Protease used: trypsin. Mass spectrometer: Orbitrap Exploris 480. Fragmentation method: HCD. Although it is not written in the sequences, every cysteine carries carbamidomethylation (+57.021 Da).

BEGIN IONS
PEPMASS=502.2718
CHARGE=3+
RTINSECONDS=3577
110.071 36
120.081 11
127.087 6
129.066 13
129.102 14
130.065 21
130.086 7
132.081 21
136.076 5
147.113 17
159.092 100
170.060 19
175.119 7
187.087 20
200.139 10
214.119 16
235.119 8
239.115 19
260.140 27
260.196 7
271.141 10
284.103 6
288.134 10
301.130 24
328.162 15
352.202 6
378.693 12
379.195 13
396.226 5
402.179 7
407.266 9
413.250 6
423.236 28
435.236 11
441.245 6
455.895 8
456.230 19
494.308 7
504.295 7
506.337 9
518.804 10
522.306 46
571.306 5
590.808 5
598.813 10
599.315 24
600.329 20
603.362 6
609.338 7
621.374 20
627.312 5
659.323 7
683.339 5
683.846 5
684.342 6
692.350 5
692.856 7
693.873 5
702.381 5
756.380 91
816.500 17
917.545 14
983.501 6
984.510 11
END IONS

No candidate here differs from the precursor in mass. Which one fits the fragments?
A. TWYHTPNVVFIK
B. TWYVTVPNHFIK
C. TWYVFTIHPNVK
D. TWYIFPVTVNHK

Answer: A (TWYHTPNVVFIK).

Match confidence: confident
Annotation:
immonium W	159.09
immonium H	110.07
a2	260.14
y10-H2O++	600.33
y7	816.50
y1	147.11
y1-H2O	129.10
y8	917.55
immonium F	120.08
b2	288.13
y9-H2O++	518.80
y3	407.27
y4	506.34
y1-NH3	130.09
y2	260.20
y10++	609.34
int YHT	402.18
immonium Y	136.08
y11-NH3++	693.87
y11++	702.38